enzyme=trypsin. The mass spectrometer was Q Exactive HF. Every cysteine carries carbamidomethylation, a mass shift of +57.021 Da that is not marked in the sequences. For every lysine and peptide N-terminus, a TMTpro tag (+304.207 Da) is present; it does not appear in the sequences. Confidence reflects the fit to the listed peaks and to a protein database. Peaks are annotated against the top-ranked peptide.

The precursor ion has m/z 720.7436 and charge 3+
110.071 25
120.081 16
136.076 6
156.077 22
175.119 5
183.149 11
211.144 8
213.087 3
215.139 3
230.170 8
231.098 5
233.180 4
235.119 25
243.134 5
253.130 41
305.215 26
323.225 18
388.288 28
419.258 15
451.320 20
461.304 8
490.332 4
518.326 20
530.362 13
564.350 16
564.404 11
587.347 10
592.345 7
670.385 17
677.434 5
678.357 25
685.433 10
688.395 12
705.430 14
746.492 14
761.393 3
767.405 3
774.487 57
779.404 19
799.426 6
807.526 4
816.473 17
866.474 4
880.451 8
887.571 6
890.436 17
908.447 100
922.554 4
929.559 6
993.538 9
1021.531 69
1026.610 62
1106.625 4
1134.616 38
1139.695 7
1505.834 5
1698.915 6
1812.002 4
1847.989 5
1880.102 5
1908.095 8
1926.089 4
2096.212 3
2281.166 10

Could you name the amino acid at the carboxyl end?
Histidine, written H.

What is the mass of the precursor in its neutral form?
It comes to 2159.209 Da, via (m/z − 1.00728) × 3.

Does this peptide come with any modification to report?
No.

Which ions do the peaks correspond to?
156.08	y1 +H
253.13	y2 +P
685.43	y3 +K
816.47	y4 +M
929.56	y5 +I
1026.61	y6 +P
1139.70	y7 +L
419.26	b1 +N
518.33	b2 +V
678.36	b3 +C
779.40	b4 +T
908.45	b5 +E
1021.53	b6 +L
1134.62	b7 +L
1908.10	b11
235.12	y2-H2O
761.39	b4-H2O
890.44	b5-H2O
490.33	a2
880.45	a5
993.54	a6
1106.63	a7
1880.10	a11
183.15	int(LP-CO)
211.14	int(LP)
213.09	int(TE-H2O)
215.14	int(EL-CO)
231.10	int(TE)
243.13	int(EL)
530.36	int(KP)
564.35	int(MK)
677.43	int(IMK)
774.49	int(PIMK)
110.07	immonium H
305.22	intact tag

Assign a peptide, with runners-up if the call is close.
NVCTELLPIMKPH
Match confidence: near certain
Alternatives: nothing close